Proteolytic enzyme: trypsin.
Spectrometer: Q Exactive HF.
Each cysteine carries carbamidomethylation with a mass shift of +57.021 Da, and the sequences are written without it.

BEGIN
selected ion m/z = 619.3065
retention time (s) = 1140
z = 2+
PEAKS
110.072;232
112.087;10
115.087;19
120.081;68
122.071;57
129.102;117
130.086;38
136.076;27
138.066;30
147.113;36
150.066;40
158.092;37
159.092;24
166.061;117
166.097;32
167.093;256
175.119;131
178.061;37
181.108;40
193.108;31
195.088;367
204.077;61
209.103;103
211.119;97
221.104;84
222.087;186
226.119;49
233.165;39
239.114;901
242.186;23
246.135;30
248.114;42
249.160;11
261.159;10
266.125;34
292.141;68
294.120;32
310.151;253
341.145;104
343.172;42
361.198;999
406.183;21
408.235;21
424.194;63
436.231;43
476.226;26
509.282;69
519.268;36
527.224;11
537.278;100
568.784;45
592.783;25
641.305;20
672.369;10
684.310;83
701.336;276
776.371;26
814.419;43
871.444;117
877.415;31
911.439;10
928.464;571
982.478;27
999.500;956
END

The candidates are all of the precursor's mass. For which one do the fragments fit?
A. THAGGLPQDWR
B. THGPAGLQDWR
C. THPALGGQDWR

A, THAGGLPQDWR. Matched b and y fragment ions: 14 for A, 7 for B and 7 for C.

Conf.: almost certain
Peak labels: 110.07: imm. H, 112.09: imm. R-NH3, 158.09: y1-NH3, 159.09: imm. W, 175.12: y1, 181.11: internal HA-CO, 209.10: internal HA, 211.12: a2, 221.10: b2-H2O, 226.12: internal PQ, 239.11: b2, 266.13: internal HAG, 292.14: b3-H2O, 310.15: b3, 341.15: internal PQD, 361.20: y2, 406.18: b5-H2O, 424.19: b5, 476.23: y3, 509.28: a6, 519.27: b6-H2O, 527.22: internal PQDW, 537.28: b6, 568.78: y10^2, 684.31: y5-NH3, 701.34: y5, 814.42: y6, 871.44: y7, 877.42: b9, 911.44: y8-NH3, 928.46: y8, 982.48: y9-NH3, 999.50: y9